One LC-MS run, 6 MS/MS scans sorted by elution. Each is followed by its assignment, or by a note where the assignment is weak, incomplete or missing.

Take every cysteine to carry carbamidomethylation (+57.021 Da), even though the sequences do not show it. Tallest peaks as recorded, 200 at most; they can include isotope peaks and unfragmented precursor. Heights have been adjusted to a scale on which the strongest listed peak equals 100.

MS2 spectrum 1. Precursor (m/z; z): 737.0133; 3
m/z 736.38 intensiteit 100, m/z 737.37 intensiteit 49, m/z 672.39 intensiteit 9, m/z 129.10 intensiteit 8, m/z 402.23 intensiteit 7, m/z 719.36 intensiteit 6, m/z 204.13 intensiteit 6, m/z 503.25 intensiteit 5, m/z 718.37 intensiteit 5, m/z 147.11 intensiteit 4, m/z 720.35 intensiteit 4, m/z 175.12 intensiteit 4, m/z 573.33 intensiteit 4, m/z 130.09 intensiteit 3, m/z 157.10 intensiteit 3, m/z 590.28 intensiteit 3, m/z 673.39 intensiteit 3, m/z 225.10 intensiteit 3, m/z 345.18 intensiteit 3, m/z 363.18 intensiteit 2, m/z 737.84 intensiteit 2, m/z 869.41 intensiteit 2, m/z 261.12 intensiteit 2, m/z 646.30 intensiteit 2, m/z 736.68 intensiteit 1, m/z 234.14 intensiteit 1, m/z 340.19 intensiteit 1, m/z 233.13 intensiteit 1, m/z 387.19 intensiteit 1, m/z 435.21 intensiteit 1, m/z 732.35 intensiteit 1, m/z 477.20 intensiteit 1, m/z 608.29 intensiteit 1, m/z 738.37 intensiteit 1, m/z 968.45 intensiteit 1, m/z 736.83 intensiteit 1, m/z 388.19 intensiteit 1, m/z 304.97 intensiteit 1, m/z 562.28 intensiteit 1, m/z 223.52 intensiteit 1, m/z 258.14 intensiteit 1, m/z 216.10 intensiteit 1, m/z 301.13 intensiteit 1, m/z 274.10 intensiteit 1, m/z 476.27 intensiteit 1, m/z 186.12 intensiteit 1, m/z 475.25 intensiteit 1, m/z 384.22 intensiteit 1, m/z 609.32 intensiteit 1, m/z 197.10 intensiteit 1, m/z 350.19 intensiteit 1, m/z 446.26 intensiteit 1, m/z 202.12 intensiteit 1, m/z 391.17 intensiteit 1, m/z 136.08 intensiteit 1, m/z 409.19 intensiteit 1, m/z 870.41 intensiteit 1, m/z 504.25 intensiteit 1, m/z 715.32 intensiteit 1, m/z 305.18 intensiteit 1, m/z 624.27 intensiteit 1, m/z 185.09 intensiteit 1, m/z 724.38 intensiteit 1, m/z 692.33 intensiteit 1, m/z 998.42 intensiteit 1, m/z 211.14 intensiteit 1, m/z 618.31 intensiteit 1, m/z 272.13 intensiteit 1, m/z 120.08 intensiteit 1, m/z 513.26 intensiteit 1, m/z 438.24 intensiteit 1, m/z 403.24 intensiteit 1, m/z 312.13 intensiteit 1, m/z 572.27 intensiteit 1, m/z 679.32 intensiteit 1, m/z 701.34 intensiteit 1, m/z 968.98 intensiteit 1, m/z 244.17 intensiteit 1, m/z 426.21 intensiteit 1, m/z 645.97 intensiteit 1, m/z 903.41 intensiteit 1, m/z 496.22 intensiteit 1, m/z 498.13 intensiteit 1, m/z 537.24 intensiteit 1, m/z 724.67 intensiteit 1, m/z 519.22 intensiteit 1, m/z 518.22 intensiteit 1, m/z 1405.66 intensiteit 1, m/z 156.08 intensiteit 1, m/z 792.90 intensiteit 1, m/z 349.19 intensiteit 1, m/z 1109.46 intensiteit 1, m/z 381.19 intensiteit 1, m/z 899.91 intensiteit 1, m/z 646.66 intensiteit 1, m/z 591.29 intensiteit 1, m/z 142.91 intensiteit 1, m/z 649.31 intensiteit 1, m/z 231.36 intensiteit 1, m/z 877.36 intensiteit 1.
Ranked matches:
  SPSHSQLSSGLQEHNSEPTGK with an M+2 precursor: secure
Molecular formula: C90H143N29O36
Calculated monoisotopic mass: 2206.0251 Da
Explained intensity: 20%
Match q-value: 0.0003
Protein: Holliday junction recognition protein (Hjurp, Q6PG16)
Protein positions: 507-527
Residues the ladder does not order: S1-P2, L7-S8, S9-G10, L11-E13, S16-E17
Annotation:
- 129.10: y1-H2O
- 402.23: y4
- 719.36: b7-H2O
- 204.13: y2
- 147.11: y1
- 130.09: y1-NH3
- 157.10: a2
- 345.18: int(LSSG)
- 869.41: y8
- 435.21: y8++
- 732.35: y7
- 968.45: b10
- 258.14: int(SGL)
- 186.12: y2-H2O
- 384.22: y4-H2O
- 391.17: b4-H2O
- 409.19: b4
- 870.41: y8 M+1
- 715.32: y7-NH3
- 305.18: y3
- 624.27: b6
- 185.09: b2
- 692.33: y13++
- 618.31: y6
- 272.13: b3
- 513.26: y5-H2O
- 403.24: y4 M+1
- 426.21: y8-H2O++
- 903.41: b17++
- 496.22: b5
- 537.24: int(PSHSQ)
- 381.19: a4

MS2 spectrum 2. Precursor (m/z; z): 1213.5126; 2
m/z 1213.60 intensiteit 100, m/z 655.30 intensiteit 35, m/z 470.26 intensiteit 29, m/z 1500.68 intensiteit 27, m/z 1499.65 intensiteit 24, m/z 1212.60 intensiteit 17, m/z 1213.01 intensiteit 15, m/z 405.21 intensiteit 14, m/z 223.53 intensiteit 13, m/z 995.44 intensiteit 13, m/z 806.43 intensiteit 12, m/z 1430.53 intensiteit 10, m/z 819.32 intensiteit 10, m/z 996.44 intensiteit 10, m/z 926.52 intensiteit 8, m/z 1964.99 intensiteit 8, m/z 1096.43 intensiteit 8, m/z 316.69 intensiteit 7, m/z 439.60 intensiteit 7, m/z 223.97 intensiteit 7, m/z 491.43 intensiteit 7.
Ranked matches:
  HSGFSTSDHSTANTPQDYSGNSK with an M+1 precursor: uncertain
Annotation:
- 655.30: y6
- 1213.01: p++
- 405.21: y4
- 995.44: y9
- 819.32: b8
- 996.44: y9 M+1
- 1096.43: b21++

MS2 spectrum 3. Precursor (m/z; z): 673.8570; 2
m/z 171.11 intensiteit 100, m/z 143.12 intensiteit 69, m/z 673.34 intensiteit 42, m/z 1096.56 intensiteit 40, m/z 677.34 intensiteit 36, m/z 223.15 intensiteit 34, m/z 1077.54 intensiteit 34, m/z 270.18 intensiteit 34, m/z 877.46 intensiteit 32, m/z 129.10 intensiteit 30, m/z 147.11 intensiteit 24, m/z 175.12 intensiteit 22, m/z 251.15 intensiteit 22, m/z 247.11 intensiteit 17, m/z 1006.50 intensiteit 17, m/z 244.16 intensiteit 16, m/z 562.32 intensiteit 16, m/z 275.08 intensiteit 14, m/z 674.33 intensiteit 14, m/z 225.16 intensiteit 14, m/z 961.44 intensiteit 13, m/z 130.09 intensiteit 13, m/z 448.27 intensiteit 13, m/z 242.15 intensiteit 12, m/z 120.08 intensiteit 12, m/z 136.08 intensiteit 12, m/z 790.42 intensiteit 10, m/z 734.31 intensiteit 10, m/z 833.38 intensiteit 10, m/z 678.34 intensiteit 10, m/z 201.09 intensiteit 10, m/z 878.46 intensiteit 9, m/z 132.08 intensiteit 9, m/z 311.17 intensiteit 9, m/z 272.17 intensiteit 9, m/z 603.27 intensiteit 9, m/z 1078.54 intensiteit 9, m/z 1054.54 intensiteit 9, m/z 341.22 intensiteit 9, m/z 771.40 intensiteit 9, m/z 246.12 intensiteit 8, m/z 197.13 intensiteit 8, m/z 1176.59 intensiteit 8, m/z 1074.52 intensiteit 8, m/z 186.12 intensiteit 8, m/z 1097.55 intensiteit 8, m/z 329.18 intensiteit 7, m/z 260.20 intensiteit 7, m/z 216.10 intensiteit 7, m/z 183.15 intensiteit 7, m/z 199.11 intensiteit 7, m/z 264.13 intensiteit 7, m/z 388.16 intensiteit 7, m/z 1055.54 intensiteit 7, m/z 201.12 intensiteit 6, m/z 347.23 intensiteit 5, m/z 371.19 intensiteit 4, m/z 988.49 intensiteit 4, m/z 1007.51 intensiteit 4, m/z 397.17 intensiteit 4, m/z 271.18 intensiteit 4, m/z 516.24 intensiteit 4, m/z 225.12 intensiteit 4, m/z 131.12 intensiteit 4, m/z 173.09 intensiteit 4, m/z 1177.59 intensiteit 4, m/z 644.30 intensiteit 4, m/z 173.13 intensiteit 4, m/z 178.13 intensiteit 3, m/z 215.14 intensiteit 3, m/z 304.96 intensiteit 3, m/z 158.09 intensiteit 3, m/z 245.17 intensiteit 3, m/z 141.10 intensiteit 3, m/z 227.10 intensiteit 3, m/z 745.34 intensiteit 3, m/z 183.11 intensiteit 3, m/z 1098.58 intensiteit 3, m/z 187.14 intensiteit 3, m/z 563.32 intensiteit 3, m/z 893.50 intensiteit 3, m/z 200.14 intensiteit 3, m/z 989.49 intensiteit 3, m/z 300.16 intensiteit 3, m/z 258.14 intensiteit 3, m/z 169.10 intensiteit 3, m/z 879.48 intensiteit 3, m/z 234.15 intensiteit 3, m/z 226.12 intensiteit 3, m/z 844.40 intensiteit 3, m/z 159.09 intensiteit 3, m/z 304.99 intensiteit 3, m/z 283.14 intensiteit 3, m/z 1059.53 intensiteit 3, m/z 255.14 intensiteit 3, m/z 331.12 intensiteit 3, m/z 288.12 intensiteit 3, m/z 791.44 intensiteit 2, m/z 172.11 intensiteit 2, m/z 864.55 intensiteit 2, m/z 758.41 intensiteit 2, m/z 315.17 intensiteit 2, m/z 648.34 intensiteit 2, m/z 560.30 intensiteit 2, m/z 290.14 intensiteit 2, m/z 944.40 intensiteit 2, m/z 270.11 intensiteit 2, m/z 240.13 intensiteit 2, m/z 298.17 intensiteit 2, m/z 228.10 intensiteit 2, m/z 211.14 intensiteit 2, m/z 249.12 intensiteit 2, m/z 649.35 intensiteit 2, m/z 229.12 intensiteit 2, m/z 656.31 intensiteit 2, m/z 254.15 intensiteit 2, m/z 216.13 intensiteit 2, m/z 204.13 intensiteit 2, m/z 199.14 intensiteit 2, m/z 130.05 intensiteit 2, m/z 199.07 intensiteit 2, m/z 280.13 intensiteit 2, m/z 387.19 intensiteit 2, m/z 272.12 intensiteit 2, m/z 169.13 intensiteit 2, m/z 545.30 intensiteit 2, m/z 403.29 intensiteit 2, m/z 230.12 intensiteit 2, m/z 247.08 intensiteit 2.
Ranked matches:
  AVVAESLN[+0.9840]NTSIK: probable
Molecular formula: C57H99N15O22
Calculated monoisotopic mass: 1345.7089 Da
Mass error: -7.0 ppm
Explained intensity: 48%
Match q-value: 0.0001
Protein: Replication factor C subunit 1 (Rfc1, P35601)
Protein positions: 672-684
Residues the ladder does not order: A1-V2
Annotation:
- 171.11: b2
- 143.12: a2
- 677.34: y6
- 1077.54: y10
- 270.18: b3
- 877.46: y8
- 129.10: y1-H2O
- 147.11: y1
- 1006.50: y9
- 562.32: y5
- 130.09: y1-NH3
- 448.27: y4
- 790.42: y7
- 678.34: y6 M+1
- 201.09: int(AE)
- 878.46: y8 M+1
- 1078.54: y10 M+1
- 341.22: b4
- 260.20: y2
- 216.10: int(NT)
- 201.12: int(SL)
- 347.23: y3
- 988.49: y9-H2O
- 1007.51: y9 M+1
- 271.18: b3 M+1
- 173.09: int(AE-CO)
- 173.13: int(SL-CO)
- 183.11: int(SL-H2O)
- 563.32: y5 M+1
- 989.49: y9-H2O M+1
- 300.16: int(VAE)
- 1059.53: y10-H2O
- 331.12: int(N[+0.9840]NT)
- 288.12: int(AES)
- 172.11: b2 M+1
- 270.11: int(AES-H2O)
- 229.12: int(LN[+0.9840])
- 199.14: int(VV)
- 387.19: int(VAES)

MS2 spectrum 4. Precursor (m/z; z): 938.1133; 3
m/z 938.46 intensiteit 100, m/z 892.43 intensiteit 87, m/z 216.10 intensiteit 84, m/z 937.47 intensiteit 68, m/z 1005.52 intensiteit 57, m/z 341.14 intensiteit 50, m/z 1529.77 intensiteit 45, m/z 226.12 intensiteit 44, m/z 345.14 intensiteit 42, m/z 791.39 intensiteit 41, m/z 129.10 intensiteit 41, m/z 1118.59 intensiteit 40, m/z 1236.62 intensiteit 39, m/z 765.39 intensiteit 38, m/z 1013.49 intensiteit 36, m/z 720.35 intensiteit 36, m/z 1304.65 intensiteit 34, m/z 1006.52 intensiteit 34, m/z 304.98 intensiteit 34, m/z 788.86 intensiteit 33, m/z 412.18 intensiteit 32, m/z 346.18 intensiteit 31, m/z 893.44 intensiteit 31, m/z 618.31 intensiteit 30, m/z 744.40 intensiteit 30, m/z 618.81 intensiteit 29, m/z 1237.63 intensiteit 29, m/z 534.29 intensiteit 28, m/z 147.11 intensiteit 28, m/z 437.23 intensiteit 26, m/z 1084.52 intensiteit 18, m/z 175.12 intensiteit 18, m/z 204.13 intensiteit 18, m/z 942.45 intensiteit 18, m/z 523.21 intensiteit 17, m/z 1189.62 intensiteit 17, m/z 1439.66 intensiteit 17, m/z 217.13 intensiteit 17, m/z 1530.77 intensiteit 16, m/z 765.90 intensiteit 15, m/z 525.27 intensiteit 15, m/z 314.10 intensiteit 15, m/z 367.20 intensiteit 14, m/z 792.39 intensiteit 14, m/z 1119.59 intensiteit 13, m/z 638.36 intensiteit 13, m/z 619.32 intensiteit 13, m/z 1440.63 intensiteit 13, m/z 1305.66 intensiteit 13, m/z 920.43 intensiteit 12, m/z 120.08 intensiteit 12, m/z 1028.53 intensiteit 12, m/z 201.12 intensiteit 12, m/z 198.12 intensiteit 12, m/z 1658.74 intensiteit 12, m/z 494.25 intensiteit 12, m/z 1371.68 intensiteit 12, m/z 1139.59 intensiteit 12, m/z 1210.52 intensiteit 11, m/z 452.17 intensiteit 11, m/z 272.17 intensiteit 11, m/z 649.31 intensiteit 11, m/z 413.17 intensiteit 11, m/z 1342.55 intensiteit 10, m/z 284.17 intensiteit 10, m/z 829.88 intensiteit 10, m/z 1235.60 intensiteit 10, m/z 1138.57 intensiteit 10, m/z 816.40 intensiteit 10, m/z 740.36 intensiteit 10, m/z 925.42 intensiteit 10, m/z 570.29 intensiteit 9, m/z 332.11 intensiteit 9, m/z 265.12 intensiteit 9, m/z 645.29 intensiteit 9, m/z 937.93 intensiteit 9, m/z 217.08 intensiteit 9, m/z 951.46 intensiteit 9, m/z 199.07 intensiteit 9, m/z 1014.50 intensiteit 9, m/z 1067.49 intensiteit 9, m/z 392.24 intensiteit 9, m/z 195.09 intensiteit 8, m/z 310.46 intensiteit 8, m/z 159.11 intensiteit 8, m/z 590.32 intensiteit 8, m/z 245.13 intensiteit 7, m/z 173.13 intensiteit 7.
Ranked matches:
  EDSVSLN[+0.9840]GNHSVLSSTVAASNTELNHK with an M+1 precursor: favoured
  EDSVSLNGN[+0.9840]HSVLSSTVAASNTELNHK with an M+1 precursor: outside chance
Protein: Transcription factor 12 (Tcf12, Q61286)
Protein positions: 495-521
Annotation for the first candidate:
- 129.10: y1-H2O
- 1013.49: y9
- 147.11: y1
- 1084.52: y10
- 942.45: y8
- 314.10: b3-H2O
- 1440.63: b14
- 1371.68: y13
- 413.17: b4-H2O
- 284.17: y2
- 1138.57: y22-H2O++
- 925.42: y8-NH3
- 332.11: b3
- 217.08: a2
- 1014.50: y9 M+1
- 1067.49: y10-NH3

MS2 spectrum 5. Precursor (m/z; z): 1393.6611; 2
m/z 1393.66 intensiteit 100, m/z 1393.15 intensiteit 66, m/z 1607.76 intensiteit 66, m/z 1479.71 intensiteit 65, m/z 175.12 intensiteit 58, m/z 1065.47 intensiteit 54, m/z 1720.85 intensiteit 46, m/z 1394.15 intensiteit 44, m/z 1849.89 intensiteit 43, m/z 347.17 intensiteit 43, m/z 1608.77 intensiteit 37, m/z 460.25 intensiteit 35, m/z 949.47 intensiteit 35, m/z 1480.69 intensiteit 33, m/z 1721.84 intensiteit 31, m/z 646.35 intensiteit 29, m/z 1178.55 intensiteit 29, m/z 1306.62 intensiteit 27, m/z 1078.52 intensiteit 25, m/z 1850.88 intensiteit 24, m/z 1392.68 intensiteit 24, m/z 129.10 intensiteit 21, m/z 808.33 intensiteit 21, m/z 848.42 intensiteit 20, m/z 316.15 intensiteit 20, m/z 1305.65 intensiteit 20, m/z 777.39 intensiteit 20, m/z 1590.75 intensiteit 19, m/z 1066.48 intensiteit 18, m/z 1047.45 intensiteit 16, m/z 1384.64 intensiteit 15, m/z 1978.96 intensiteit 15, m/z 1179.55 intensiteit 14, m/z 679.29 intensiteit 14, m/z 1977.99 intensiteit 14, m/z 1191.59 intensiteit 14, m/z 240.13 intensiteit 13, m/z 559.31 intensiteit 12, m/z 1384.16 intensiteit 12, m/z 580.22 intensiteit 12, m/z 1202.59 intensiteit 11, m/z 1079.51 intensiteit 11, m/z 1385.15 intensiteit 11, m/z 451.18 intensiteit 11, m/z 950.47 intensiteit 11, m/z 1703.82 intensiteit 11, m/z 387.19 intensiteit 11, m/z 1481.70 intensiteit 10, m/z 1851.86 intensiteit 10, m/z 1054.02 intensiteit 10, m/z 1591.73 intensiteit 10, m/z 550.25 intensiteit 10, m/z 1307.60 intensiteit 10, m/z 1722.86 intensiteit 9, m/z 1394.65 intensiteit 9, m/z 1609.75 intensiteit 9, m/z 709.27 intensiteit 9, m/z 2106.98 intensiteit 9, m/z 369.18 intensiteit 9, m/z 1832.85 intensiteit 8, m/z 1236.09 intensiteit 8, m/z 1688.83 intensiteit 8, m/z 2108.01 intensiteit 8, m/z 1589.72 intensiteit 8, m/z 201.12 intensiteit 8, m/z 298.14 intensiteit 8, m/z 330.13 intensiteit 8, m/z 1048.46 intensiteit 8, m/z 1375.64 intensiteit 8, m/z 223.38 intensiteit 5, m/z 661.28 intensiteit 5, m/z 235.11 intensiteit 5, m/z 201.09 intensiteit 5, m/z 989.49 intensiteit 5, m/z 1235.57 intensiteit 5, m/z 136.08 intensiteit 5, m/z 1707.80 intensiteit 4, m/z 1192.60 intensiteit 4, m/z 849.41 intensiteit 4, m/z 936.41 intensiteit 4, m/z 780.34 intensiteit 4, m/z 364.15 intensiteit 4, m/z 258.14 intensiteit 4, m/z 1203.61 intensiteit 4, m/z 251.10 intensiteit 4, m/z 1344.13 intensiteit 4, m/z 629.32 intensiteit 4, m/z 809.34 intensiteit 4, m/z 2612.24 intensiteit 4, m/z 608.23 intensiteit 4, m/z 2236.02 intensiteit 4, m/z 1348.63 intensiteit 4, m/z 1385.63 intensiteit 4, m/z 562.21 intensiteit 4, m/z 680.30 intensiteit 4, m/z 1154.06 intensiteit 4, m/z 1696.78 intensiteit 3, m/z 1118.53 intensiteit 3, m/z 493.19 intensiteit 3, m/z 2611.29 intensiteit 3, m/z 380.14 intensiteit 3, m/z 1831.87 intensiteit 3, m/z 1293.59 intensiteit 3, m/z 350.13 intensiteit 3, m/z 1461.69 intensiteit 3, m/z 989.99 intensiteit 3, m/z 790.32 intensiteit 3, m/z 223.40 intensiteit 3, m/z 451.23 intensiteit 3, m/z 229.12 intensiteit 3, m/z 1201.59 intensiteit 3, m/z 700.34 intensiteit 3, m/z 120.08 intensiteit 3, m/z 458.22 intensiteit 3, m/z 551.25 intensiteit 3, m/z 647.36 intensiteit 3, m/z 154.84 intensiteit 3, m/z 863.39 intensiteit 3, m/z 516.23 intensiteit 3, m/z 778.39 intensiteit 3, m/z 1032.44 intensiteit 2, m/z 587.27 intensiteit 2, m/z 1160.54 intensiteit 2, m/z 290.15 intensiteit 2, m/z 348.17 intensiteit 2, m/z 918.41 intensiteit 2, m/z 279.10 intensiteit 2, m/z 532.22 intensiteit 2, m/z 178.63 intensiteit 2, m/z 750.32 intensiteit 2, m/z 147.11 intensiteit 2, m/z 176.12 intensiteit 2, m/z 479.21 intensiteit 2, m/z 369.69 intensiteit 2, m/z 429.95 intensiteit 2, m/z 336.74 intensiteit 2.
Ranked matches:
  VTDYAEEKEIQSSNLETAMSVIGDR with an M+1 precursor: secure
Molecular formula: C116H189N31O46S
Calculated monoisotopic mass: 2784.3124 Da
Explained intensity: 76%
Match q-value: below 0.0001
Protein: Huntingtin-interacting protein K (Hypk, Q9CR41)
Protein positions: 38-62
Residues the ladder does not order: V1-T2
Annotation:
- 1393.66: p++ M+1
- 1393.15: p++
- 1607.76: y15
- 1479.71: y14
- 175.12: y1
- 1065.47: b9
- 1720.85: y16
- 1394.15: p++ M+2
- 1849.89: y17
- 347.17: y3
- 1608.77: y15 M+1
- 460.25: y4
- 949.47: y9
- 646.35: y6
- 1178.55: b10
- 1306.62: b11
- 1078.52: y10
- 808.33: b7
- 848.42: y8
- 316.15: b3
- 1305.65: y12
- 777.39: y7
- 1590.75: y15-NH3
- 1047.45: b9-H2O
- 1384.64: p-NH3++
- 1179.55: b10 M+1
- 679.29: b6
- 1977.99: y18
- 1191.59: y11
- 240.13: int(EK-H2O)
- 559.31: y5
- 1384.16: p-H2O++
- 1385.15: p-NH3++ M+1
- 451.18: int(TDYA)
- 950.47: y9 M+1
- 1703.82: y16-NH3
- 387.19: int(EEK)
- 1054.02: y19++
- 550.25: b5
- 1394.65: p++ M+3
- 369.18: int(EEK-H2O)
- 1832.85: y17-NH3
- 201.12: b2
- 298.14: b3-H2O
- 330.13: int(AEE)
- 1048.46: b9-H2O M+1
- 1375.64: b12-H2O
- 661.28: b6-H2O
- 235.11: int(YA)
- 201.09: int(AE)
- 989.49: y18++
- 136.08: imm(Y)
- 1707.80: b15
- 1192.60: y11 M+1
- 780.34: a7
- 364.15: int(YAE)
- 258.14: int(EK)
- 251.10: int(DY-CO)
- 629.32: y6-NH3
- 809.34: b7 M+1
- 1154.06: y21++
- 1118.53: y20++
- 493.19: int(YAEE)
- 380.14: int(TDY)
- 1831.87: y17-H2O
- 350.13: int(DYA)
- 1461.69: y14-H2O
- 989.99: y18++ M+1
- 790.32: b7-H2O
- 458.22: int(AEEK)
- 551.25: b5 M+1
- 516.23: int(EEKE)
- 778.39: y7 M+1
- 1160.54: b10-H2O
- 290.15: y2
- 348.17: y3 M+1
- 918.41: b8-H2O
- 279.10: int(DY)
- 176.12: y1 M+1
- 479.21: b4

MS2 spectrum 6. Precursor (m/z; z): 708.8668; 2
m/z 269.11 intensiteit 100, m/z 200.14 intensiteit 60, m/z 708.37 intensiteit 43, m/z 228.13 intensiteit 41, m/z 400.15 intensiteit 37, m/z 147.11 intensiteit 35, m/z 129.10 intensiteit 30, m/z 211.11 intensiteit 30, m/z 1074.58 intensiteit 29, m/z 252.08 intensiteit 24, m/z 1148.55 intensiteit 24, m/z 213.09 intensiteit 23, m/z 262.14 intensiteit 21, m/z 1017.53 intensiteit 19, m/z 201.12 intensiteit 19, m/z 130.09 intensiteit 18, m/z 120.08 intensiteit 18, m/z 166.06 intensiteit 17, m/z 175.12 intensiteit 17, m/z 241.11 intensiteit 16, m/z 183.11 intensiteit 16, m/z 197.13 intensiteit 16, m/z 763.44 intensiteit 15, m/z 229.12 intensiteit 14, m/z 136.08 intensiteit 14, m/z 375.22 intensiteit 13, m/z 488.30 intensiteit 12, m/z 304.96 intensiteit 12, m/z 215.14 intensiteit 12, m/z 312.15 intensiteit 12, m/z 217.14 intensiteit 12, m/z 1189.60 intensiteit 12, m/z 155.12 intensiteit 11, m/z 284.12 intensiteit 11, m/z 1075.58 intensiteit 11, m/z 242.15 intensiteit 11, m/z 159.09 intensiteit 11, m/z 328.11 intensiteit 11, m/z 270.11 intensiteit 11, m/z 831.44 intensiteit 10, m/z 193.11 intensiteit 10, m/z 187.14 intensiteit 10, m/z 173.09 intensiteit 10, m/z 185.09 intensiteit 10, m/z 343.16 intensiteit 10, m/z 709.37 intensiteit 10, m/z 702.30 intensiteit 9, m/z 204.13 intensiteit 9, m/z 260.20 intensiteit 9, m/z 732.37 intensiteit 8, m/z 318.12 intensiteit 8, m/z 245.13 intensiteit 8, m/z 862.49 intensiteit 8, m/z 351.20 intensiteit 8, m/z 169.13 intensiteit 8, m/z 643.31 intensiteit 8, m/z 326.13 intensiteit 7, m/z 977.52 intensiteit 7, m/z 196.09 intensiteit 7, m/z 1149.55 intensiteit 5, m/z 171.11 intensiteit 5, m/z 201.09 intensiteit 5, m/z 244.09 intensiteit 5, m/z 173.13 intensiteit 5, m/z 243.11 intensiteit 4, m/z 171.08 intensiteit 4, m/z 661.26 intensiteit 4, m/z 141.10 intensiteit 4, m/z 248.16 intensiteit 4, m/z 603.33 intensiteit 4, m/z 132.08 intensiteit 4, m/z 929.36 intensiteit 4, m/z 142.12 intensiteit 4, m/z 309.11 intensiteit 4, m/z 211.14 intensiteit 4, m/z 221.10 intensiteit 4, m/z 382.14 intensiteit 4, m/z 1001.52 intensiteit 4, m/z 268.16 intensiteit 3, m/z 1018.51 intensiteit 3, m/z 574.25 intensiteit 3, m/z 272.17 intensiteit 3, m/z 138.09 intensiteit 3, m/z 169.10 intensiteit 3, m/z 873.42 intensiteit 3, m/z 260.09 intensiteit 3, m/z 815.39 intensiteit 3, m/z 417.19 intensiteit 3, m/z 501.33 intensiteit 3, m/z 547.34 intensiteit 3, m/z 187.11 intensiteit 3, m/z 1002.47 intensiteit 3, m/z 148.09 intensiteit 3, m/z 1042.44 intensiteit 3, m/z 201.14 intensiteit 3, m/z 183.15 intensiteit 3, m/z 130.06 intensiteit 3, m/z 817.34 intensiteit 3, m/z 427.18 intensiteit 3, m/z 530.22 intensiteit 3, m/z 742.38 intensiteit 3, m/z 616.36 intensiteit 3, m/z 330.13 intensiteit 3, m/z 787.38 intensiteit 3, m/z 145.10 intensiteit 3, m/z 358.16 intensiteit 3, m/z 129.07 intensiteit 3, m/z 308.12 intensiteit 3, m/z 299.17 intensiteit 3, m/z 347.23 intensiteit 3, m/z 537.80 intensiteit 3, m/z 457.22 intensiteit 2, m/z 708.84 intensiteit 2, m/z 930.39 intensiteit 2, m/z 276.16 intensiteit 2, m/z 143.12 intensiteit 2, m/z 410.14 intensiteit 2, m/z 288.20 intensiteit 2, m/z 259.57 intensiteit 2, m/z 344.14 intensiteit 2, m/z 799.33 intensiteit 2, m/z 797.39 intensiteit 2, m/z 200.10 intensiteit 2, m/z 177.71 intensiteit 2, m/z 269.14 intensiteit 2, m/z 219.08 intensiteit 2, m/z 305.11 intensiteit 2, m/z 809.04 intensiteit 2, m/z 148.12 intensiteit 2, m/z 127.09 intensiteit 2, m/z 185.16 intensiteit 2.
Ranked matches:
  NLDPDVFN[+0.9840]QIIK: secure
Molecular formula: C64H101N15O21
Calculated monoisotopic mass: 1415.7296 Da
Mass error: -7.5 ppm
Explained intensity: 31%
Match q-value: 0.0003
Protein: RNA polymerase II-associated protein 3 (Rpap3, Q9D706)
Protein positions: 580-591
Residues the ladder does not order: N1-L2, Q9-I10
Annotation:
- 200.14: a2
- 228.13: b2
- 147.11: y1
- 129.10: y1-H2O
- 211.11: b2-NH3
- 1074.58: y9
- 130.09: y1-NH3
- 120.08: imm(F)
- 763.44: y6
- 312.15: int(PDV)
- 1189.60: y10
- 1075.58: y9 M+1
- 328.11: int(DPD)
- 343.16: b3
- 702.30: int(PDVFN[+0.9840]Q)
- 260.20: y2
- 862.49: y7
- 326.13: b3-NH3
- 977.52: y8
- 574.25: int(PDVFN[+0.9840])
- 501.33: y4
- 201.14: a2 M+1
- 427.18: int(DPDV)
- 616.36: y5
- 148.12: y1 M+1

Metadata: Source species: Mus musculus. Lysis in urea/thiourea/SDS buffer, DTT reduction, IAM alkylation, trypsin digestion; high-pH reversed-phase fractionation into five fractions; Ultimate 3000 nanoLC with Q Exactive HF data-dependent MS/MS. Cleavage enzyme: trypsin. Instrument used: Q Exactive HF. Fragmentation used: HCD.